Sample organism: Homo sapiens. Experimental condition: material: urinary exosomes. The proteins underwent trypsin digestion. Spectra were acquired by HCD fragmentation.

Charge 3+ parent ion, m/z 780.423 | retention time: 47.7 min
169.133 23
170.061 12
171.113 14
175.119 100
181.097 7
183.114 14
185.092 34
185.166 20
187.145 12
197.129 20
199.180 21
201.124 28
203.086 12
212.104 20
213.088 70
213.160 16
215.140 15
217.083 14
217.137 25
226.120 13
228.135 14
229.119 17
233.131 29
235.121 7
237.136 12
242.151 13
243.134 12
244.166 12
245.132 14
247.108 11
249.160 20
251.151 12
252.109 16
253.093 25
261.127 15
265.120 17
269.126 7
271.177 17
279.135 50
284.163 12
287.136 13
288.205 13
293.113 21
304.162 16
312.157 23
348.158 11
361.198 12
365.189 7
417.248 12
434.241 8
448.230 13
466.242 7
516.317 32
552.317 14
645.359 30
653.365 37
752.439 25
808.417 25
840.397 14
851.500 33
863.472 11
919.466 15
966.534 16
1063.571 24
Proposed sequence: IGVQIHNTWLNPDVVTTYLR
Certainty: firm, 99%
Alternative assignments: nothing close
Molecular formula: C107H167N29O30 | Intensity explained: 28% | Species: Homo sapiens | Neutral mass: 2338.247 Da | Residues whose order the peaks leave open: I1-G2, V3-T8, W9-N11, T17-Y18
Interpreted peaks: y1 at 175.119, y5 at 653.365, y7 at 851.500, y6 at 752.439, y9 at 1063.571, int(PDV) at 312.157, y2-17 at 271.177, y8 at 966.534, b2 at 171.113, y4 at 552.317, y2 at 288.205, y7-18(2+) at 417.248, b8 at 863.472, y3-17 at 434.241, int(IHNT) at 466.242